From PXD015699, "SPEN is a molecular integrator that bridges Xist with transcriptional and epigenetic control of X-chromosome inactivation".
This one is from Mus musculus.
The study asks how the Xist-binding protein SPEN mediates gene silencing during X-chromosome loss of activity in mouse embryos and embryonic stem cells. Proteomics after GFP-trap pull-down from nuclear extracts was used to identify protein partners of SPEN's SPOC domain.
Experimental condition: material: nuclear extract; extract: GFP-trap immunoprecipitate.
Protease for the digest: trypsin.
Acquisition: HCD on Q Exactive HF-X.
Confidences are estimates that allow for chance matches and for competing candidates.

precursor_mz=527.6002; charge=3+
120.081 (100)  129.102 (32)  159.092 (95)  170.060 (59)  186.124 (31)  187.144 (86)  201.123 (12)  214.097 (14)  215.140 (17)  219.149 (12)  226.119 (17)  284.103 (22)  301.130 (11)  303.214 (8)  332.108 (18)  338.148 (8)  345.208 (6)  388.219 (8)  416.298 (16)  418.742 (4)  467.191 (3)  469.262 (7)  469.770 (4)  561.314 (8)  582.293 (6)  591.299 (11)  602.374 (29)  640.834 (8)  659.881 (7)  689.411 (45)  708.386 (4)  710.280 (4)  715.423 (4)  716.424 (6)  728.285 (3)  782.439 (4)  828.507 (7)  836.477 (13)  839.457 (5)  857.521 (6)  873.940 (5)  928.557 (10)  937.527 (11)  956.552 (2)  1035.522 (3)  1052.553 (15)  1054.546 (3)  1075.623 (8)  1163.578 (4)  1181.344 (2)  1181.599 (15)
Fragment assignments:
120.08 immonium F
129.10 y1-H2O
159.09 immonium W
284.10 b2-NH3
301.13 b2
303.21 y2
345.21 y5^2+
416.30 y3
418.74 y6^2+
469.26 y7^2+
582.29 y9-H2O^2+
591.30 y9^2+
602.37 y4
640.83 y10^2+
689.41 y5
728.29 b6-NH3
836.48 y6
937.53 y7
1035.52 y8-NH3
1052.55 y8
1163.58 y9-H2O
1181.60 y9
Plausible peptides: {"WNVEDTFSWLRK": 0.99}
Elemental formula: C74H105N19O20 | Theoretical neutral mass: 1579.7783 Da | Precursor error: +0.3 ppm | Intensity explained: 55% | Bond coverage: 9 of 11 | Source protein: mRNA (2'-O-methyladenosine-N(6)-)-methyltransferase (Pcif1, P59114) | Protein positions: 313-324 | Taxon: Mus musculus | Measured neutral mass: 1579.779 Da | Order not fixed by the main ion series: W1-N2, R11-K12
Further peaks fit a co-eluting peptide: TLTDDMLDKFASIRIPGSK (4+), giving b2 215.14, y4 388.22, y8 857.52, y9 928.56, y10 1075.62